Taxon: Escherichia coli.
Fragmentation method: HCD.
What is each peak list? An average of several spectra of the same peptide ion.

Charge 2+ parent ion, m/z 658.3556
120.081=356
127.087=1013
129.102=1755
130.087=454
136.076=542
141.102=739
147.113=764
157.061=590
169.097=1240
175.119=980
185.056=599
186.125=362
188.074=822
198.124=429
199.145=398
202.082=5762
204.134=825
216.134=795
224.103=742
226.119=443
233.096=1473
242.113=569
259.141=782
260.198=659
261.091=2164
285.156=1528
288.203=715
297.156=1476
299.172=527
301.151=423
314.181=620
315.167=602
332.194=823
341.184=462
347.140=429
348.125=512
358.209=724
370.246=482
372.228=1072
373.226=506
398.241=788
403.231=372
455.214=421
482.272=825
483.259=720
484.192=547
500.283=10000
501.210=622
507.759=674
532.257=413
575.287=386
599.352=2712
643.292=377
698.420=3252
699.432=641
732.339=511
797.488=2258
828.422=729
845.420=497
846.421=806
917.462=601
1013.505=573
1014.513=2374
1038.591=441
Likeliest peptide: MES(+43.01)KVVVPAQGK (confident, 99%)
PTMs: carbamylation on S3 | Formula: C56H98N16O18S | Calculated monoisotopic mass: 1314.6966 Da | Matched intensity: 54% | Protein match: Isocitrate dehydrogenase [NADP] (icd, P08200) | Residues: 1-12 | Species: Escherichia coli
Ions assigned:
120.081=356 ?
127.087=1013 ?
129.102=1755 y1-H2O+
130.087=454 y1-NH3+
136.076=542 ?
141.102=739 PA-CO internal
147.113=764 y1+
157.061=590 ?
169.097=1240 PA internal
175.119=980 ?
185.056=599 ?
186.125=362 y2-H2O+
188.074=822 ?
198.124=429 ?
199.145=398 VV internal
202.082=5762 ?
204.134=825 y2+
216.134=795 ?
224.103=742 ?
226.119=443 ?
233.096=1473 a2+
242.113=569 ?
259.141=782 S(+43.01)K internal
260.198=659 ?
261.091=2164 b2+
285.156=1528 ?
288.203=715 ?
297.156=1476 PAQ internal
299.172=527 ?
301.151=423 ?
314.181=620 y3-H2O+
315.167=602 y3-NH3+
332.194=823 y3+
341.184=462 ?
347.140=429 ?
348.125=512 ?
358.209=724 S(+43.01)KV internal
370.246=482 ?
372.228=1072 ?
373.226=506 ?
398.241=788 ?
403.231=372 y4+
455.214=421 ?
482.272=825 ?
483.259=720 y5-NH3+
484.192=547 ?
500.283=10000 y5+
501.210=622 b4-H2O+
507.759=674 ?
532.257=413 ?
575.287=386 ?
599.352=2712 y6+
643.292=377 ?
698.420=3252 y7+
699.432=641 y7+ isotope
732.339=511 ?
797.488=2258 y8+
828.422=729 ?
845.420=497 ?
846.421=806 ?
917.462=601 ?
1013.505=573 ?
1014.513=2374 ?
1038.591=441 y10-NH3+